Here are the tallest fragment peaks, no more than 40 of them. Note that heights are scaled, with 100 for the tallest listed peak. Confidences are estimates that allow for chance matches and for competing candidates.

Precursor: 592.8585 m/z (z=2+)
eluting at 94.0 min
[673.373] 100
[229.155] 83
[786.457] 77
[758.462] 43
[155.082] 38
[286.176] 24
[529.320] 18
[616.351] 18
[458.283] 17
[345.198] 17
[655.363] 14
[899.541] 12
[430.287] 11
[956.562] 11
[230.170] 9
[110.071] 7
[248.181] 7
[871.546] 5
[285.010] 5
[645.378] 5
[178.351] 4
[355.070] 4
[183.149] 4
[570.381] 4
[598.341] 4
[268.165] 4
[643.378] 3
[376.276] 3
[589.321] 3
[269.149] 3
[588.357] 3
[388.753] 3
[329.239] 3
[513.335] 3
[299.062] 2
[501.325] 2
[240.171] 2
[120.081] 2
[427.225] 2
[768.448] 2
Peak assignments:
229.155 y2 +PL
286.176 y3 +G
345.198 b1 +[+229.1629]-D
458.283 b2 +I
529.320 b3 +A
616.351 b4 +S
673.373 b5 +G
786.457 b6 +L
899.541 b7 +I
956.562 b8 +G
268.165 y3-H2O
598.341 b4-H2O
655.363 b5-H2O
768.448 b6-H2O
430.287 a2
501.325 a3
588.357 a4
645.378 a5
758.462 a6
871.546 a7
155.082 int. GP
230.170 tag ion
Plausible peptides:
1) [+229.1629]-DIASGLIGPL - 95%
Modifications: a TMT 6/10/11-plex tag on the N-terminus
Intensity explained: 88%
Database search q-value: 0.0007
Termini: one end was not made by the enzyme

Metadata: Species in the dataset: Homo sapiens and Mus musculus. Sample conditions: material: patient-derived xenograft tumor; clinical group: ER-positive breast cancer; fraction: 05. Proteolysis: trypsin. The measurements used LTQ Orbitrap as the mass spectrometer and HCD for fragmentation.